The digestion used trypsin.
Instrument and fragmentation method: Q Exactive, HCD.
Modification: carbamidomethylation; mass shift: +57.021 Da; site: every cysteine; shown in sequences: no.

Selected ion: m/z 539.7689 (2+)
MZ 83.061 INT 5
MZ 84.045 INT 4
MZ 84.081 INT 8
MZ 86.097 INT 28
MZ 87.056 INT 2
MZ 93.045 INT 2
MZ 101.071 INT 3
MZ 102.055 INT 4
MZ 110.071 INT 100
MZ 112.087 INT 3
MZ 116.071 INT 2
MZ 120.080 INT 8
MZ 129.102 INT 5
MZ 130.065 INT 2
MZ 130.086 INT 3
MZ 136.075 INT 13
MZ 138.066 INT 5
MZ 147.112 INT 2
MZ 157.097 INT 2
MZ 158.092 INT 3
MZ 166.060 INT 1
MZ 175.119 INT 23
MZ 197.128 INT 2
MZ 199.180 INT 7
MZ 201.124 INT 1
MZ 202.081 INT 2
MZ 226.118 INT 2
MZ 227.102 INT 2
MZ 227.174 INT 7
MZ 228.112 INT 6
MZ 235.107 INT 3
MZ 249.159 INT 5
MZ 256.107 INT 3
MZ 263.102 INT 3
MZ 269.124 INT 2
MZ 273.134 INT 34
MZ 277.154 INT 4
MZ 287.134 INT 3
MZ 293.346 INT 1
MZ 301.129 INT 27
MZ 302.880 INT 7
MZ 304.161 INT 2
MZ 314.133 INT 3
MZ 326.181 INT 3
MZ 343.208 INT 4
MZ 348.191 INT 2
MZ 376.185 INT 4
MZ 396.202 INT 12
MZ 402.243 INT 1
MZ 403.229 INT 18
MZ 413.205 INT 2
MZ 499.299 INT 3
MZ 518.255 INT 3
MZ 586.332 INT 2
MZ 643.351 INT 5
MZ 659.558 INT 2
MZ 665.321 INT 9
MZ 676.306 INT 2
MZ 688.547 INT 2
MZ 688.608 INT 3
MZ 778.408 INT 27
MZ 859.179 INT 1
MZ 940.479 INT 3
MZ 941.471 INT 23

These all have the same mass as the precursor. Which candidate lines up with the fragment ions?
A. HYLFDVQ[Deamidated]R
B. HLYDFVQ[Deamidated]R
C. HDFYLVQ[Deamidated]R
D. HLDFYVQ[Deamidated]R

A
Matched b and y ions stand at 9 for A, 6 for B, 5 for C and 5 for D.

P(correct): 99%
Peak annotations: 86.097 immonium L/I | 110.071 immonium H | 112.087 immonium R-NH3 | 120.080 immonium F | 136.075 immonium Y | 158.092 y1-NH3 | 175.119 y1 | 235.107 int(FD-CO) | 249.159 int(YL-CO) | 263.102 int(FD) | 273.134 a2 | 277.154 int(YL) | 287.134 y2-NH3 | 301.129 b2 | 304.161 y2 | 376.185 int(LFD) | 396.202 b3-H2O | 403.229 y3 | 518.255 y4 | 665.321 y5 | 676.306 b5 | 778.408 y6 | 941.471 y7